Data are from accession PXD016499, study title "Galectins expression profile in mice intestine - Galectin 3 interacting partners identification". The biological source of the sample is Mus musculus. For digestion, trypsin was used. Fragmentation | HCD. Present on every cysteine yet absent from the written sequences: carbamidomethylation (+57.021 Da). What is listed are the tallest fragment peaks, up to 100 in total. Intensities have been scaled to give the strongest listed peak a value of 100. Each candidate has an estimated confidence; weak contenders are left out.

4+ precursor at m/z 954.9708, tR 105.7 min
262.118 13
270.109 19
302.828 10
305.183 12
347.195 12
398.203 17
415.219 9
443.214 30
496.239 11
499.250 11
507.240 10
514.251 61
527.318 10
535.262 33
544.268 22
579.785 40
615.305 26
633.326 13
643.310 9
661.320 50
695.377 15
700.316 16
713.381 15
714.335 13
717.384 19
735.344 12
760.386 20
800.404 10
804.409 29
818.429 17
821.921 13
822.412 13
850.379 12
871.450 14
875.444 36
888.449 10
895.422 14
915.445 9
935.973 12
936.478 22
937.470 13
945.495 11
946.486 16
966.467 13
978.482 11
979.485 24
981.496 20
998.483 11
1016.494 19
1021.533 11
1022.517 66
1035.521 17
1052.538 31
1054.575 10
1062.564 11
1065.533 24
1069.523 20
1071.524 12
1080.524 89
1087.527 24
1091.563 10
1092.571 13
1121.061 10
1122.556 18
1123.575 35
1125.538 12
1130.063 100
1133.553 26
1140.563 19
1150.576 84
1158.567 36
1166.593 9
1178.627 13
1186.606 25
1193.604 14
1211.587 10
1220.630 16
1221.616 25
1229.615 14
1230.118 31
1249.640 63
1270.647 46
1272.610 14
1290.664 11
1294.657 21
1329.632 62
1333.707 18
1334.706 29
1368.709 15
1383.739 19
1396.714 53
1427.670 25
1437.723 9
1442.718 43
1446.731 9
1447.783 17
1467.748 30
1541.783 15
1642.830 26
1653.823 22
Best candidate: TGPAATTLSDTAAAESLVDSSEVTVIGFFKDVESDSAK
Posterior probability: 0.99
Modified residues: none
Mass error: +1.7 ppm
Backbone bonds with an ion: 27 of 37
From protein: Protein disulfide-isomerase (P4hb, P09103)
Protein positions: 135-172
Protein's organism: Mus musculus
Stretches of unproven order: T1-A5, T7-L8, D19-S20, V32-E33, S34-D35, S36-K38
Peak assignments: 305.18 is y3; 398.20 is b5; 415.22 is internal SLVD; 499.25 is b6; 507.24 is y5; 695.38 is b8-H2O; 713.38 is b8; 735.34 is y7; 800.40 is b9; 821.92 is y15++; 850.38 is y8; 871.45 is y16++; 915.45 is b10; 935.97 is y17++; 936.48 is y17++ isotope; 978.48 is y9; 979.49 is y18++; 998.48 is b11-H2O; 1016.49 is b11; 1069.52 is b12-H2O; 1071.52 is y20-H2O++; 1080.52 is y20++; 1087.53 is b12; 1121.06 is y21-H2O++; 1125.54 is y10; 1130.06 is y21++; 1140.56 is y33+++; 1158.57 is b13; 1186.61 is y22++; 1211.59 is b14-H2O; 1221.62 is y23-NH3++; 1229.62 is b14; 1230.12 is y23++; 1272.61 is y11; 1294.66 is y24++; 1329.63 is y12; 1427.67 is b16-H2O; 1442.72 is y13; 1541.78 is y14; 1642.83 is y15